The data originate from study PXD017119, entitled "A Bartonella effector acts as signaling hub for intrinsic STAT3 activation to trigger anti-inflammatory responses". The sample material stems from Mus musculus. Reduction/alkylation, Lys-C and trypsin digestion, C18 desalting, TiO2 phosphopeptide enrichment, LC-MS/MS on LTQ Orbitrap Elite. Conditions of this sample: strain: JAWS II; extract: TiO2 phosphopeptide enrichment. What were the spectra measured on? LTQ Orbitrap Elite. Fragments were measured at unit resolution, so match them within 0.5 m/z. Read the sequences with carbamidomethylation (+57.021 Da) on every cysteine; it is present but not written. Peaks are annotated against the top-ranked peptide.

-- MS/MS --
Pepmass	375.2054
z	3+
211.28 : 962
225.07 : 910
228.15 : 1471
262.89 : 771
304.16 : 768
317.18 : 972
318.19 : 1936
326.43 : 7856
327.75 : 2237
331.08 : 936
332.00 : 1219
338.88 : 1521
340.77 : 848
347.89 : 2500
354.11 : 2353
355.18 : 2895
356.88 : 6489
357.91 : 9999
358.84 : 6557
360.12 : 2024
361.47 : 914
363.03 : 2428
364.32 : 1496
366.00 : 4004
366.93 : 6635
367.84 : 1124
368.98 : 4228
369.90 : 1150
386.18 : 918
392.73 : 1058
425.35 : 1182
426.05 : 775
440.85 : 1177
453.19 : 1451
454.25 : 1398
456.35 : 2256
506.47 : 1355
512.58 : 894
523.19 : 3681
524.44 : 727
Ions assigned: b3 or y4 = 456.35
Assignment: WRIIVGAT[Phospho]K
Confidence: 85%
Close rivals: nothing close
Calculated mass: 1122.5951 Da | Precursor error: -0.6 ppm | Matched intensity: 2% | Backbone bonds with an ion: 0 of 8 | Neutral mass: 1122.594 Da